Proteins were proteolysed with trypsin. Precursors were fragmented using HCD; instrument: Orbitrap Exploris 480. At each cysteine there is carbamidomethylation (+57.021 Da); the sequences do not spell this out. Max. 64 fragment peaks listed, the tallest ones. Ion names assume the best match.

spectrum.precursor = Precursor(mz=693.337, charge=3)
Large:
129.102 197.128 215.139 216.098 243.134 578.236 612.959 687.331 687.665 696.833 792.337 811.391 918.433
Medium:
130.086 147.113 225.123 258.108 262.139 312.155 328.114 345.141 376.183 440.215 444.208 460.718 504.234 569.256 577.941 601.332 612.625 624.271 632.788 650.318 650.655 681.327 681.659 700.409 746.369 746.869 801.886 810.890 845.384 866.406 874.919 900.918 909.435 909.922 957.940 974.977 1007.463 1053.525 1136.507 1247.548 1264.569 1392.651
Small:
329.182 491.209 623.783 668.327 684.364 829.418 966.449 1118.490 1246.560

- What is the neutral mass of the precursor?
  The m/z less the proton mass (1.00728), all multiplied by 3, is 2076.989 Da.

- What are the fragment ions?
  y1 +K 147.11
y2 +D 262.14
y3 +N 376.18
y4 +D 491.21
y5 +S 578.24
y7 +VD 792.34
y8++ +K 460.72
y9 +S 1007.46
y9++ 504.23
y10 +E 1136.51
y11 +Q 1264.57
y11++ 632.79
y12 +K 1392.65
y12++ 696.83
y13++ +V 746.37
y14++ +E 810.89
y15++ +Q 874.92
y16++ +S 918.43
y16+++ 612.63
y17++ +L 974.98
y17+++ 650.32
b2 +EL 243.13
b17++ 966.45
y1-H2O 129.10
y1-NH3 130.09
y10-H2O 1118.49
y11-H2O 1246.56
y11-NH3 1247.55
y11-H2O++ 623.78
y11-NH3++ 624.27
y14-H2O++ 801.89
y15-NH3++ 866.41
y16-H2O++ 909.44
y16-NH3++ 909.92
b2-H2O 225.12
b3-H2O 312.16
b4-H2O 440.22
b5-H2O 569.26
b6-H2O 668.33
b9-H2O 1053.53
b12-H2O++ 684.36
b17-NH3++ 957.94
a2 215.14
precursor-H2O+++ 687.33
precursor-NH3+++ 687.67
SQ internal 216.10
QE internal 258.11
LSQ internal 329.18
SQE internal 345.14
SQEV internal 444.21
y16+++ M+1 612.96
y17+++ M+1 650.66
y13++ M+1 746.87
y14++ M+1 811.39

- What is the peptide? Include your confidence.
  ELSQEVKQESKVDSDNDK - 99%